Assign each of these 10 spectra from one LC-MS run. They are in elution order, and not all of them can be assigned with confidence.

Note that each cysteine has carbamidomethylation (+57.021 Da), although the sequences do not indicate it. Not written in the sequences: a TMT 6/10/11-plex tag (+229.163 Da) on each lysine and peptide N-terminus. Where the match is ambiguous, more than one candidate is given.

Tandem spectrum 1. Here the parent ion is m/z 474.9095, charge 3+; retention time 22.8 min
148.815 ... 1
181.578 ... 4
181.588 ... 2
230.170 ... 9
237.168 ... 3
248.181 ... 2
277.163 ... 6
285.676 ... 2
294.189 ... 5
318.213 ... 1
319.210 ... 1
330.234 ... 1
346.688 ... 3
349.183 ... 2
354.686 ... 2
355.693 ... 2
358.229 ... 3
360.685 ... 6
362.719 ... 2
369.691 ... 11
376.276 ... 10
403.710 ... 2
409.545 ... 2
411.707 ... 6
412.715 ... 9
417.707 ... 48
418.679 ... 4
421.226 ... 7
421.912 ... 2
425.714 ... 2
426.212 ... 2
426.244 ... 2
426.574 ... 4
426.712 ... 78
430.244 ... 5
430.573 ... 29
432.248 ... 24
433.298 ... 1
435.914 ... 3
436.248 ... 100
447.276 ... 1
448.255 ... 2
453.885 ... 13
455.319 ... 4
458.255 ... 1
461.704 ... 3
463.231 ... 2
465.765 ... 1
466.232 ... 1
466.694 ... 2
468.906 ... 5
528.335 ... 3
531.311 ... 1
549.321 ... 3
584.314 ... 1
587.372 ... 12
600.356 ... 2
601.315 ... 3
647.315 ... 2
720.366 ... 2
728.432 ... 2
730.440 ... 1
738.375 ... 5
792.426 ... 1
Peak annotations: y1 = 376.276 | y2 2+ = 237.168 | y3 = 587.372 | y3 2+ = 294.189 | y4 2+ = 362.719 | b5 2+ = 418.679 | y2-H2O = 455.319 | y3-NH3 2+ = 285.676 | b4-H3PO4 = 601.315 | b5-H3PO4 = 738.375 | b5-H3PO4 2+ = 369.691 | b6-H3PO4 2+ = 426.712 | b6-H2O 2+ = 466.694 | prec-H2O 3+ = 468.906 | tag ion = 230.170
Peptide call: TNSS(+79.97)HNPK 0.35 / TNS(+79.97)SHNPK 0.30 / T(+79.97)NSSHNPK 0.25

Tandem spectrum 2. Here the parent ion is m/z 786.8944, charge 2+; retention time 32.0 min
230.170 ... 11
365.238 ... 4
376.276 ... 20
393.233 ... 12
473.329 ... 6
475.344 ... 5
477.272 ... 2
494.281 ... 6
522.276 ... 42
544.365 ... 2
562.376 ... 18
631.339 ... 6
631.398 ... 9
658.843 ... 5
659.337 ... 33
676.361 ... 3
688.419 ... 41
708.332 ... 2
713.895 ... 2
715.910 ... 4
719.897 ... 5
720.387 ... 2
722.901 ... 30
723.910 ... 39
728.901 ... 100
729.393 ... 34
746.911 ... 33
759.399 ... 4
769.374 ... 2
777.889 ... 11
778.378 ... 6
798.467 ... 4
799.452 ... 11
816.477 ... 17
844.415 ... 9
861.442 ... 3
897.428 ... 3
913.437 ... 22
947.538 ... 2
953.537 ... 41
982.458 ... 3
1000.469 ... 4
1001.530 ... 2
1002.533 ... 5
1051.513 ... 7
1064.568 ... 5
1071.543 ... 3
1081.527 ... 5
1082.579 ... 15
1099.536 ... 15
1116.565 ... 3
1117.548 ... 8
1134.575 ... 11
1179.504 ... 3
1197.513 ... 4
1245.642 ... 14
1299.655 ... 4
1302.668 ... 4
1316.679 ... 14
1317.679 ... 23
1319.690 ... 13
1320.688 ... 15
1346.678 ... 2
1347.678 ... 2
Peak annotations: y1 = 376.276 | y2 = 475.344 | y3 = 562.376 | y7 = 1051.513 | b1 = 393.233 | b2 = 522.276 | b3 = 659.337 | b5 = 844.415 | b8 = 1197.513 | y3-H2O = 544.365 | y4-H3PO4 = 631.398 | y5-H3PO4 = 688.419 | y6-H3PO4 = 816.477 | y6-NH3 = 897.428 | y7-H3PO4 = 953.537 | y7-H3PO4 2+ = 477.272 | y8-H3PO4 = 1082.579 | b6-H3PO4 = 913.437 | b7-H3PO4 = 1000.469 | b8-H3PO4 = 1099.536 | b8-H2O = 1179.504 | a1 = 365.238 | a2 = 494.281 | a3 = 631.339 | prec-H2O 2+ = 777.889 | prec-NH3 2+ = 778.378 | tag ion = 230.170
Peptide call: YEHQGS(+79.97)SVK 0.98

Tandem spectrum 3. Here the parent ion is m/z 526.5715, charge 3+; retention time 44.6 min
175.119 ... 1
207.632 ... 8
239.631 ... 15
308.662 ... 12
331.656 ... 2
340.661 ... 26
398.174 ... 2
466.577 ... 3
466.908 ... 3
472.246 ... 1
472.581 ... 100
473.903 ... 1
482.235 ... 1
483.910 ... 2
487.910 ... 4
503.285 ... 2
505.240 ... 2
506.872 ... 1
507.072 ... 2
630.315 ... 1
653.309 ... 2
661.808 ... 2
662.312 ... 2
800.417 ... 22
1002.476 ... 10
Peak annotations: y1 = 175.119 | y3 2+ = 239.631 | y5 2+ = 340.661 | y6 2+ = 398.174 | b2 = 503.285 | y3-CH4SO 2+ = 207.632 | y5-CH4SO 2+ = 308.662 | y5-H2O 2+ = 331.656 | b5-H3PO4 = 800.417 | b7-H3PO4 = 1002.476 | b9-H3PO4 2+ = 653.309 | prec-CH4SO 3+ = 505.240
Peptide call: LCLS(+79.97)DSDM(+15.99)RR 0.95

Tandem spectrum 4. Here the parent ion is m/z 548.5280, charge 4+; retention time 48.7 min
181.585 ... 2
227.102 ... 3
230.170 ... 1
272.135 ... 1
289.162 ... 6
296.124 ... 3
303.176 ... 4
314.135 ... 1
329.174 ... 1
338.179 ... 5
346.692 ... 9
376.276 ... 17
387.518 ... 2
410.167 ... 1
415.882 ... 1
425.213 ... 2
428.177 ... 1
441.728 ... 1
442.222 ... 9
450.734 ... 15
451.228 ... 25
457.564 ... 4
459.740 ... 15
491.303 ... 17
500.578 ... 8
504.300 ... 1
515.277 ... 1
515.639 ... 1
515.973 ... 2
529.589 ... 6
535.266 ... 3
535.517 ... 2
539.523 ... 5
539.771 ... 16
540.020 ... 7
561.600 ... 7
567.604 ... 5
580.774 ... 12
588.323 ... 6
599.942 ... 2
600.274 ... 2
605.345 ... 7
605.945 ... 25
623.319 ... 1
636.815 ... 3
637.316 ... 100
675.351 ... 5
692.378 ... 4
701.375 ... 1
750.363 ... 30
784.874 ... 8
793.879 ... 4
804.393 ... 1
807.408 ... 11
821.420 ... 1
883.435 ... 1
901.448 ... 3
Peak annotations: y1 = 376.276 | y2 = 491.303 | y3 = 605.345 | y3 2+ = 303.176 | y4 = 692.378 | y4 2+ = 346.692 | y5 = 821.420 | y6 2+ = 459.740 | b7 2+ = 580.774 | b7 3+ = 387.518 | b8 2+ = 637.316 | b8 3+ = 425.213 | b9 3+ = 457.564 | b10 2+ = 750.363 | b10 3+ = 500.578 | b11 2+ = 793.879 | b11 3+ = 529.589 | b12 3+ = 567.604 | b13 3+ = 605.945 | y3-NH3 = 588.323 | y4-NH3 = 675.351 | y4-NH3 2+ = 338.179 | y5-NH3 = 804.393 | y6-NH3 = 901.448 | y6-H2O 2+ = 450.734 | y6-NH3 2+ = 451.228 | b10-H3PO4 2+ = 701.375 | b11-H2O 2+ = 784.874 | int PE = 227.102 | int PES-H2O = 296.124 | int PES = 314.135 | int PESN = 428.177 | tag ion = 230.170
Peptide call: RHS(+79.97)LQNDLPESNDK 0.99

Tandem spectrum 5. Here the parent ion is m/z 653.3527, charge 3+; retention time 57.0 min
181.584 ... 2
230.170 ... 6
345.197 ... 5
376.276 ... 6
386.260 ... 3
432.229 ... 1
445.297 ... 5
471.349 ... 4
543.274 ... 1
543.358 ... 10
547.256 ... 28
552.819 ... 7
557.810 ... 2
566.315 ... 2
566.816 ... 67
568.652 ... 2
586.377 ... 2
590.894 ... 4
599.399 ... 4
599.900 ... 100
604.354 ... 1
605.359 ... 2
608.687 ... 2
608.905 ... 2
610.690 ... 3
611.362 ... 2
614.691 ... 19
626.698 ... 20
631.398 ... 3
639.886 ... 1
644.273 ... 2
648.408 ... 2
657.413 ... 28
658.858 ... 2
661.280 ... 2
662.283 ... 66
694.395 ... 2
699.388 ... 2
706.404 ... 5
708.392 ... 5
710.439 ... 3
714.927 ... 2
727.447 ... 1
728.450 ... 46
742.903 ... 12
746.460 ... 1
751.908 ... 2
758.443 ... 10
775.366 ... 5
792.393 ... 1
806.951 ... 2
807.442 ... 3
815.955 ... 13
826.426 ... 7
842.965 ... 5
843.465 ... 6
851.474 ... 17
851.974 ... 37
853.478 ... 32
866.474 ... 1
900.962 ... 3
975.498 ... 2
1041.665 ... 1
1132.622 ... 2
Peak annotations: y1 = 376.276 | y2 = 543.274 | y5 = 826.426 | y8 2+ = 706.404 | b1 = 345.197 | b2 = 432.229 | b3 = 547.256 | b4 = 662.283 | b5 = 775.366 | b6 = 1132.622 | b6 2+ = 566.816 | b8 2+ = 658.858 | b9 2+ = 708.392 | y2-H3PO4 = 445.297 | y4-H3PO4 = 631.398 | y5-H3PO4 = 728.450 | y6-H3PO4 2+ = 543.358 | y7-H3PO4 2+ = 599.900 | y7-H2O 2+ = 639.886 | y8-H3PO4 2+ = 657.413 | y9-H3PO4 2+ = 714.927 | y10-H3PO4 2+ = 758.443 | b4-H2O = 644.273 | b6-H2O 2+ = 557.810 | b9-H2O 2+ = 699.388 | b10-H3PO4 2+ = 742.903 | int IK = 471.349 | int DIK = 586.377 | tag ion = 230.170
Peptide call: DSDDIKPSVS(+79.97)K 0.99

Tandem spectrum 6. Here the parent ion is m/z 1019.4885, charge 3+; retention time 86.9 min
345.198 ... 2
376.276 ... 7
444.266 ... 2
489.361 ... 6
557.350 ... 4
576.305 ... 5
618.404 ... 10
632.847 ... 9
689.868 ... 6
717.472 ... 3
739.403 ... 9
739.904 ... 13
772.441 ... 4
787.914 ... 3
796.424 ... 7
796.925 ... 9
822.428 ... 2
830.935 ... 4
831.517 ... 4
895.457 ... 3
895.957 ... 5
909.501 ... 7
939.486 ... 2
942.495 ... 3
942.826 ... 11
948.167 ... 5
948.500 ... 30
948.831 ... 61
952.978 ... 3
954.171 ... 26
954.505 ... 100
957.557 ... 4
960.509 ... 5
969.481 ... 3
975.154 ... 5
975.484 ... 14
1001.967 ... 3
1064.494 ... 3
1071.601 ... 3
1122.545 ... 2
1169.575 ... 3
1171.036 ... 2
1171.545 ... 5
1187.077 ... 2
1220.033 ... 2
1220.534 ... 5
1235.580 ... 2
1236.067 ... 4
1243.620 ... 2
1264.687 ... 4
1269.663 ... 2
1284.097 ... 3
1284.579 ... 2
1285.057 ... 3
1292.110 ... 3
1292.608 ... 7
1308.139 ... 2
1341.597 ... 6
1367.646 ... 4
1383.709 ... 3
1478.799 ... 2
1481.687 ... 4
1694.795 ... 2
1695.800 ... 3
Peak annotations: y1 = 376.276 | y2 = 489.361 | y3 = 618.404 | y4 = 717.472 | y5 = 831.517 | y8 = 1169.575 | b1 = 345.198 | b2 = 444.266 | b3 = 557.350 | b5 = 772.441 | b6 = 909.501 | b9 2+ = 576.305 | b10 = 1264.687 | b10 2+ = 632.847 | b11 2+ = 689.868 | b12 2+ = 739.403 | b13 2+ = 796.424 | b20 2+ = 1220.033 | y7-H3PO4 = 957.557 | y8-H3PO4 = 1071.601 | y10-H3PO4 = 1367.646 | y11-H3PO4 = 1481.687 | y13-H3PO4 = 1694.795 | b13-NH3 2+ = 787.914 | b14-H3PO4 2+ = 830.935 | b15-H3PO4 2+ = 895.457 | b18-H3PO4 2+ = 1064.494 | b20-H3PO4 2+ = 1171.036 | b22-H3PO4 2+ = 1292.110 | b12 2+ 13C = 739.904 | b13 2+ 13C = 796.925 | b15-H3PO4 2+ 13C = 895.957 | b20-H3PO4 2+ 13C = 1171.545 | b20 2+ 13C = 1220.534 | b22-H3PO4 2+ 13C = 1292.608 | y13-H3PO4 13C = 1695.800
Peptide call: DVITNHAGNINVNS(+79.97)ENGS(+79.97)NVEIK 0.99

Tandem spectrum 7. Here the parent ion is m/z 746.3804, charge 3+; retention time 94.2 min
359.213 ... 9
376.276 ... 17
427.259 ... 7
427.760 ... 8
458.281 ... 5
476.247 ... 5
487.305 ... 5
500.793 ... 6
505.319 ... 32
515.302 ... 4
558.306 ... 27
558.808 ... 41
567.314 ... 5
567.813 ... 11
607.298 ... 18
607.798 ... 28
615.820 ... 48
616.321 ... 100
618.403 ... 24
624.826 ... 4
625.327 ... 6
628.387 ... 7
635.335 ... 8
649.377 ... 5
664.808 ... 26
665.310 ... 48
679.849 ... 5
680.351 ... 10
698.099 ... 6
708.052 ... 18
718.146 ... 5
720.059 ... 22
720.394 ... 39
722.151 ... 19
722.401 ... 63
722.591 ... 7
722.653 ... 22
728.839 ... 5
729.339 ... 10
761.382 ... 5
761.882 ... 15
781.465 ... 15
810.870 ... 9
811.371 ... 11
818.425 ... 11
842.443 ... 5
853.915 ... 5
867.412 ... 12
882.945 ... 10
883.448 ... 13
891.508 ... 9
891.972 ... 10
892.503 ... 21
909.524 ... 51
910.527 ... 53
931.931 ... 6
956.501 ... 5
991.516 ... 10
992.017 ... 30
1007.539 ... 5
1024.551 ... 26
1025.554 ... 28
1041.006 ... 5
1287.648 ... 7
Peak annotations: y1 = 376.276 | y2 = 505.319 | y3 = 618.403 | y4 = 781.465 | y5 = 909.524 | y6 = 1024.551 | b1 = 359.213 | b2 = 458.281 | b3 = 515.302 | b4 = 628.387 | b6 2+ = 476.247 | b8 2+ = 607.298 | b9 2+ = 664.808 | b10 2+ = 728.839 | y5-H2O = 891.508 | y5-NH3 = 892.503 | b6-H3PO4 2+ = 427.259 | b7-H3PO4 2+ = 500.793 | b8-H3PO4 2+ = 558.306 | b9-H3PO4 2+ = 615.820 | b10-H3PO4 2+ = 679.849 | b11-H3PO4 2+ = 761.382 | a3 = 487.305 | y5 13C = 910.527 | y6 13C = 1025.554
Peptide call: EVGLRS(+79.97)FDDQYIEK 0.99

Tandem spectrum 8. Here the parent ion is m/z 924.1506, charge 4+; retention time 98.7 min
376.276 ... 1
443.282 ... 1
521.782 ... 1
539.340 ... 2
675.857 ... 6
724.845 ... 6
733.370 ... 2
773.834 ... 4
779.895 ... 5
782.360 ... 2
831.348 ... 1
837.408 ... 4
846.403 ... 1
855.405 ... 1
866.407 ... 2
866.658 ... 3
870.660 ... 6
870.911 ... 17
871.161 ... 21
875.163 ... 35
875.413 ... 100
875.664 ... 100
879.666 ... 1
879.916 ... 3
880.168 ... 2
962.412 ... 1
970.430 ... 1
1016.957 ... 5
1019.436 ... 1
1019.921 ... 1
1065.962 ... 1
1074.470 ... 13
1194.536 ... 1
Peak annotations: y1 = 376.276 | y2 = 539.340 | y6 2+ = 521.782 | y10 2+ = 773.834 | y11 2+ = 831.348 | b2 = 443.282 | b11 2+ = 779.895 | b12 2+ = 837.408 | b15 2+ = 1016.957 | b16 2+ = 1074.470 | y10-H3PO4 2+ = 724.845 | y11-H3PO4 2+ = 782.360 | b16-NH3 2+ = 1065.962
Peptide call: NVPLYNERNNDDDEDDGIS(+79.97)S(+79.97)TMRDYK 0.80 / NVPLYNERNNDDDEDDGISS(+79.97)T(+79.97)MRDYK 0.05 / NVPLYNERNNDDDEDDGIS(+79.97)ST(+79.97)MRDYK 0.05

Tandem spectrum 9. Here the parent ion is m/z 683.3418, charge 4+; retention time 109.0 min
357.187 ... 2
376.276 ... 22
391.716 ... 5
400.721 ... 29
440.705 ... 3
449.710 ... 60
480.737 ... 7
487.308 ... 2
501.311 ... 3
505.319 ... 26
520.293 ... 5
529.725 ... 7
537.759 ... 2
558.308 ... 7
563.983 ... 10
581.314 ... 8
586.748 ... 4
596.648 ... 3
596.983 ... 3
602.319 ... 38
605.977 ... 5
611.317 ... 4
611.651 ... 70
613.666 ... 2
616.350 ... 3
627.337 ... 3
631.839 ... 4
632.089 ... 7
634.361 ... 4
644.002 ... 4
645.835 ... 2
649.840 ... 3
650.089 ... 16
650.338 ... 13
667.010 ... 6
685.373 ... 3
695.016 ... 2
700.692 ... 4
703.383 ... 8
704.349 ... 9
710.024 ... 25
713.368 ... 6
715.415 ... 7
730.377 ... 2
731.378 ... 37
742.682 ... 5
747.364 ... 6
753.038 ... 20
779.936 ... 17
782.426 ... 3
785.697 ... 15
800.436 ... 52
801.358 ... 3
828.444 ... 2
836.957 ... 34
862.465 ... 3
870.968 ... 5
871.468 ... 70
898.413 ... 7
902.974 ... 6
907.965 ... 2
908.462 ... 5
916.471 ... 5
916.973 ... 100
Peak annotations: y1 = 376.276 | y2 = 505.319 | y3 = 634.361 | y4 = 801.358 | y5 = 898.413 | y5 2+ = 449.710 | y6 2+ = 529.725 | y7 2+ = 586.748 | b4 2+ = 501.311 | b7 2+ = 715.415 | b8 2+ = 779.936 | b8 3+ = 520.293 | b9 2+ = 836.957 | b9 3+ = 558.308 | b10 2+ = 916.973 | b10 3+ = 611.651 | b11 3+ = 644.002 | b13 3+ = 742.682 | b14 3+ = 785.697 | y2-H2O = 487.308 | y3-H2O = 616.350 | y4-H3PO4 = 703.383 | y5-H3PO4 = 800.436 | y5-H3PO4 2+ = 400.721 | y5-H2O 2+ = 440.705 | y6-H3PO4 2+ = 480.737 | y7-H3PO4 2+ = 537.759 | b9-NH3 2+ = 828.444 | b10-H2O 2+ = 907.965 | b10-NH3 2+ = 908.462
Peptide call: KREEWEIENCPS(+79.97)EEK 0.99

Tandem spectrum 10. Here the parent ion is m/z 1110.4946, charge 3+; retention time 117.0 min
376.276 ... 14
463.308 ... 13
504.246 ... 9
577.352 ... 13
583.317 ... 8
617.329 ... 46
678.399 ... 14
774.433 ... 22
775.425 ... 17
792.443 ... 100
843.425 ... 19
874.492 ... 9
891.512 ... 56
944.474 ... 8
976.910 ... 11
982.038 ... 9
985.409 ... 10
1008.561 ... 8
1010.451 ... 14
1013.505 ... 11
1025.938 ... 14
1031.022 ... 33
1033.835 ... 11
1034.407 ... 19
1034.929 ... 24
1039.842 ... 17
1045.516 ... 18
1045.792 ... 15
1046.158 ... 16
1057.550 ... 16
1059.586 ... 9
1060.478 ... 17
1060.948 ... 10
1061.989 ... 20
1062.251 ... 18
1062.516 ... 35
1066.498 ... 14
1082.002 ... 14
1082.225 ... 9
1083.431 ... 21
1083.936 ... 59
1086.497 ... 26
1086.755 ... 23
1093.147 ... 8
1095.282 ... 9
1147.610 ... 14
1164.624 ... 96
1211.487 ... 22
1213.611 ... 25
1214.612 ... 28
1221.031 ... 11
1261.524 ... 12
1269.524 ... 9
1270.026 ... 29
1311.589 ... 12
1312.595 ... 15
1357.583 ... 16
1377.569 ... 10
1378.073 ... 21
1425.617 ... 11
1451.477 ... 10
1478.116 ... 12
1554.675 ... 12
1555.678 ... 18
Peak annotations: y1 = 376.276 | y2 = 463.308 | y3 = 577.352 | y4 = 678.399 | y5 = 792.443 | y6 = 891.512 | y8 = 1164.624 | b2 = 504.246 | b3 = 617.329 | b5 = 843.425 | b6 = 944.474 | b7 = 1045.516 | b9 = 1311.589 | b11 = 1554.675 | y5-H2O = 774.433 | y6-NH3 = 874.492 | y7-H2O = 1059.586 | b9-H3PO4 = 1213.611 | b9-H3PO4 13C = 1214.612 | b9 13C = 1312.595 | b11 13C = 1555.678
Peptide call: NCLPETTS(+79.97)VNES(+79.97)TEDVSWVNTNSK 0.65 / NCLPETTS(+79.97)VNEST(+79.97)EDVSWVNTNSK 0.25

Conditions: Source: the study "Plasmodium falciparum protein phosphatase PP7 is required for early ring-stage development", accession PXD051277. Sample species: Plasmodium falciparum 3D7. enzyme=trypsin. Spectra were acquired by CID fragmentation; the instrument was Orbitrap Eclipse.